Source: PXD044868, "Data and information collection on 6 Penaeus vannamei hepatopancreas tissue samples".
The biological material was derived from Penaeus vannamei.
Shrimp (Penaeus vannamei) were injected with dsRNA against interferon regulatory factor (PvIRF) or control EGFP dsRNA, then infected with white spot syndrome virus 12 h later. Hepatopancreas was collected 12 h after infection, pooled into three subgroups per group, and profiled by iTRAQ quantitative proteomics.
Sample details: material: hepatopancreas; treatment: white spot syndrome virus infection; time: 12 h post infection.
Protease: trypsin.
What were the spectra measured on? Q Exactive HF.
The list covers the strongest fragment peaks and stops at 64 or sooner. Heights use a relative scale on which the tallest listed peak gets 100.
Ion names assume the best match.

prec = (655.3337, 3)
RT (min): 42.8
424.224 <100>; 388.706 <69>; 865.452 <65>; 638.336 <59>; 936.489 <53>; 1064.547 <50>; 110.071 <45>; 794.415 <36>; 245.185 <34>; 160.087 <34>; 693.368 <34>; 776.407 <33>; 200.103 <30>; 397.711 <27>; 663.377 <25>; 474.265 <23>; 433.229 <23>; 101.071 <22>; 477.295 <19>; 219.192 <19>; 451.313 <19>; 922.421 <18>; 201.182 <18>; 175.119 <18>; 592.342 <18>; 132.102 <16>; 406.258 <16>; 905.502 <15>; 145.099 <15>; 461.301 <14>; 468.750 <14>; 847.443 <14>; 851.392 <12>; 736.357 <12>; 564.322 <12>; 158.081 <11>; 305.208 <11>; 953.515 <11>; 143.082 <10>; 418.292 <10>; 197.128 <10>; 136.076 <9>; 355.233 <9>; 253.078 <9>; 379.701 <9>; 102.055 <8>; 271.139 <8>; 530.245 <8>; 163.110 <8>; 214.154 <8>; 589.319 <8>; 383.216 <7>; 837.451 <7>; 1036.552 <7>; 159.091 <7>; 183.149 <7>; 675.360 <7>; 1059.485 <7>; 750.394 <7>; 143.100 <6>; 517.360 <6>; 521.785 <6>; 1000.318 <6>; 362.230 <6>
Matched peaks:
m/z 175.119: y1 +R
m/z 474.265: y4 +GIE
m/z 736.357: y6 +FD
m/z 851.392: y7 +D
m/z 922.421: y8 +A
m/z 1059.485: y9 +H
m/z 530.245: y9^2+
m/z 362.230: b1 +(itraq8)-G
m/z 461.301: b2 +V
m/z 592.342: b3 +M
m/z 663.377: b4 +A
m/z 905.502: b6 +IE
m/z 521.785: b7^2+ +H
m/z 102.055: immonium E
m/z 110.071: immonium H
Candidates: {"(itraq8)-GVMAIEHADFDGIER": "high, 99%"}
Modified residues: an iTRAQ 8-plex tag on the N-terminus; Molecular formula: C78[13C]7H134N23[15N]O27S; Theoretical neutral mass: 1962.9776 Da; Matched intensity: 19%; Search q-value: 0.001; Termini: one end was not made by the enzyme; Order not shown by the fragments: I5-E6, F10-D11, G12-E14